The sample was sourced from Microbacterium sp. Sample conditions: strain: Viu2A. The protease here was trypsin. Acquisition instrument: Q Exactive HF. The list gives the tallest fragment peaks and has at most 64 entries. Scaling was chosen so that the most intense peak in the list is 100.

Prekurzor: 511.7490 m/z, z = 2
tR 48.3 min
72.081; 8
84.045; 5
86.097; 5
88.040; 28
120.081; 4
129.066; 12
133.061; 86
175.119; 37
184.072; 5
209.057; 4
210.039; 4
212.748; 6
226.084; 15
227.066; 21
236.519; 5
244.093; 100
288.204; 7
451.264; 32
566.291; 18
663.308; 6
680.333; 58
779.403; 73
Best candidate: DQVNDYLR
Match confidence: 99%
Lower-ranked matches: -
Modifications: none; Bond coverage: 6 of 7; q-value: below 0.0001; Precursor neutral mass: 1021.483 Da
Identified fragments: {"imm. V": 72.081, "imm. Q-NH3": 84.045, "imm. L/I": 86.097, "a(1)": 88.040, "y(1)": 175.119, "b(2)-H2O": 226.084, "b(2)-NH3": 227.066, "b(2)": 244.093, "y(2)": 288.204, "y(3)": 451.264, "y(4)": 566.291, "y(5)-NH3": 663.308, "y(5)": 680.333, "y(6)": 779.403}